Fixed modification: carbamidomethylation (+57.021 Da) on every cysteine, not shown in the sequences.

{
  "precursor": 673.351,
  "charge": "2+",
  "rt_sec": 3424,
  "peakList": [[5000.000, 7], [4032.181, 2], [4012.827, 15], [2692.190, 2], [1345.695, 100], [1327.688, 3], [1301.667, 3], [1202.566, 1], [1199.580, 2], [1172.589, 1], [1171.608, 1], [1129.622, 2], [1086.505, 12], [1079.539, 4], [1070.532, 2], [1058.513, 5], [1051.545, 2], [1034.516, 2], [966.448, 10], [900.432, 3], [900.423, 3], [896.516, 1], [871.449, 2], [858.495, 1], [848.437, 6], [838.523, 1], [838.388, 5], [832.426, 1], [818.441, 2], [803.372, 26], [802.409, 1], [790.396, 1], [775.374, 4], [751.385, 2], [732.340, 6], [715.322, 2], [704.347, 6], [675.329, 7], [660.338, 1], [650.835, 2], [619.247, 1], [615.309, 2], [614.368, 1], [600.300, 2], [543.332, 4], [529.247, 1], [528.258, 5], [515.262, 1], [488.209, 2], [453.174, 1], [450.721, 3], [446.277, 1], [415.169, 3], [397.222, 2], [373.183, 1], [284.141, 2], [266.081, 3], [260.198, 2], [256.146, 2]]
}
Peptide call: TDRDMLAPWLK [confident, 99%]
Elemental formula: C60H96N16O17S | Bonds covered: 9 of 10 | Neutral mass: 1344.687 Da | Stretches of unproven order: T1-D2
Labelled peaks: y2 (260.198), b3 (373.183), internal-PWL (397.222), y3 (446.277), b8++ (450.721), b4 (488.209), y4 (543.332), b10++ (600.300), y5 (614.368), b5 (619.247), b6 (732.340), a7 (775.374), b7 (803.372), y7 (858.495), b8 (900.423), a9 (1058.513), b9 (1086.505), y9 (1129.622), b10 (1199.580), p (1345.695)

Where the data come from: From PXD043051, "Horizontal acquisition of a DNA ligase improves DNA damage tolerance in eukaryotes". The sample derives from Adineta vaga. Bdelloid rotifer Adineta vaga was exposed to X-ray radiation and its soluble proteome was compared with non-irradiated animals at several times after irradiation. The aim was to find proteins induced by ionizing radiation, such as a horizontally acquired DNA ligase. Conditions of this sample: material: whole animal soluble protein extract. The protease used was trypsin. MS used: timsTOF Pro.